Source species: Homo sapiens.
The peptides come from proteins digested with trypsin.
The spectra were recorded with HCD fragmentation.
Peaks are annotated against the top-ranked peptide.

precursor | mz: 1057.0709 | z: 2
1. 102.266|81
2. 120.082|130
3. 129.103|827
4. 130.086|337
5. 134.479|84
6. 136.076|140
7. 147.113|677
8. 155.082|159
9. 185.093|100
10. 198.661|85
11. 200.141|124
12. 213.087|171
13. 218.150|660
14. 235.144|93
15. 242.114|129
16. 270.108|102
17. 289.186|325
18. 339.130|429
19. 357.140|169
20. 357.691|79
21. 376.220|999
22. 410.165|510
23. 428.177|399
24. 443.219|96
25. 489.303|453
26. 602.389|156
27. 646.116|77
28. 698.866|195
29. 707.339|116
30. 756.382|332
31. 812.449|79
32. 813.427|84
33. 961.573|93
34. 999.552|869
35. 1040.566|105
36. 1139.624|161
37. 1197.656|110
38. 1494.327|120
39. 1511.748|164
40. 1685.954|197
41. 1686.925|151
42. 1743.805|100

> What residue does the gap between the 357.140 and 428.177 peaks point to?
A difference of 71.037 is observed; it matches alanine (A), residue mass 71.037.

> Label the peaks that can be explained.
147.113 = y1 +K | 218.150 = y2 +A | 289.186 = y3 +A | 376.220 = y4 +S | 489.303 = y5 +I | 602.389 = y6 +I | 961.573 = y9 +PYV | 1685.954 = y16 | 999.552 = y20++ | 213.087 = b2 +DP | 270.108 = b3 +G | 357.140 = b4 +S | 428.177 = b5 +A | 1511.748 = b15 | 756.382 = b15++ | 129.103 = y1-H2O | 130.086 = y1-NH3 | 200.141 = y2-H2O | 339.130 = b4-H2O | 410.165 = b5-H2O | 707.339 = b8-H2O | 185.093 = a2 | 242.114 = a3 | 155.082 = int(PG) | 136.076 = immonium Y

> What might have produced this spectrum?
* DPGSAPSLGDRVPYVIISAAK: high

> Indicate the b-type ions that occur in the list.
b2, b3, b4, b5 and b15.

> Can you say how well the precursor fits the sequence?
Referenced to the computed m/z of 1057.0680, the error is +2.7 ppm.

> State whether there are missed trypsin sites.
1 missed: after R11.